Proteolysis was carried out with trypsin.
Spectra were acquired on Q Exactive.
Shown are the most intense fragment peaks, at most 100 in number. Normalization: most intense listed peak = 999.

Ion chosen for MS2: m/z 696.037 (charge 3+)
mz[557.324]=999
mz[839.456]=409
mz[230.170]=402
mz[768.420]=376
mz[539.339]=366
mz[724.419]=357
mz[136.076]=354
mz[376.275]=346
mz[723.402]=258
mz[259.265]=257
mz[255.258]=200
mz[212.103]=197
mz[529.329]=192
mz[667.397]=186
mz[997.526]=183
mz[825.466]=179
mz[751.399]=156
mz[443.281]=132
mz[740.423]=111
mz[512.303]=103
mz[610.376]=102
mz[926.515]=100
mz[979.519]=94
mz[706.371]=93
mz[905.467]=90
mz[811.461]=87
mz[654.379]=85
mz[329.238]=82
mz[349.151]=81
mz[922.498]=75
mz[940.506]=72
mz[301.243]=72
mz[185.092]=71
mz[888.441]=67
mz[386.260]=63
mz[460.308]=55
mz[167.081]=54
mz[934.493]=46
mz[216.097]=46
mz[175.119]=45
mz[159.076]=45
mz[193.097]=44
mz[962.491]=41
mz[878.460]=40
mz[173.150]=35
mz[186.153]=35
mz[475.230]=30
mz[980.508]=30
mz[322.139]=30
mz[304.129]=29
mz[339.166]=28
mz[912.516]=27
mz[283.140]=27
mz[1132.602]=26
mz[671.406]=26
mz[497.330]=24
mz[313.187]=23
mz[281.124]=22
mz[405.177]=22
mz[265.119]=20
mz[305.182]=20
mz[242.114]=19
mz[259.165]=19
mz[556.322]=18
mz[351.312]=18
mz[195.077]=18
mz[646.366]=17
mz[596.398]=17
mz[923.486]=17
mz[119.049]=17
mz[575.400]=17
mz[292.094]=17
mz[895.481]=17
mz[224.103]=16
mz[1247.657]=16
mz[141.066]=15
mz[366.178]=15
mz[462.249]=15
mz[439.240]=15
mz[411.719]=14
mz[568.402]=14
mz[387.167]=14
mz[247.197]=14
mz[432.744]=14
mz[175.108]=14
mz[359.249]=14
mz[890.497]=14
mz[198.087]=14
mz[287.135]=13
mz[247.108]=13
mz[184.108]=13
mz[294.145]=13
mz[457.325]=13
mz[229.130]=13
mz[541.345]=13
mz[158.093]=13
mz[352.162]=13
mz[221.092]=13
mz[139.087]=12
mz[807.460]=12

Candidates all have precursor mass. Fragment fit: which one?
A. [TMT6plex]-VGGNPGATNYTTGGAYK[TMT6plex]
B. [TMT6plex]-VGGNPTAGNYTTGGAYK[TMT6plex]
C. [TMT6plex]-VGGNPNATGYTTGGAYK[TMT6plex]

(C)
For the b and y ions, the match counts are 13 for A, 13 for B and 17 for C.

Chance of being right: 99%
Explained peaks:
y_1: 376.28
y_2: 539.34
y_3: 610.38
y_4: 667.40
y_5: 724.42
y_6: 825.47
y_7: 926.52
y_10: 1247.66
b_1: 329.24
b_2: 386.26
b_3: 443.28
b_4: 557.32
b_5: 654.38
b_6: 768.42
b_7: 839.46
b_8: 940.51
b_9: 997.53
y_1-NH3: 359.25
y_6-H2O: 807.46
b_6-NH3: 751.40
b_8-H2O: 922.50
b_8-NH3: 923.49
b_9-H2O: 979.52
b_9-NH3: 980.51
a_1: 301.24
a_4: 529.33
a_6: 740.42
a_7: 811.46
internal TG-H2O: 141.07
internal TG: 159.08
internal NP-CO: 184.11
internal GY-CO: 193.10
internal TGG-H2O: 198.09
internal NP: 212.10
internal TGG: 216.10
internal GY: 221.09
internal YT-H2O: 247.11
internal YT: 265.12
internal PNA: 283.14
internal NAT: 287.14
internal TGY-H2O: 304.13
internal TGY: 322.14
internal GGAY: 349.15
Imm-Y: 136.08
intact tag: 230.17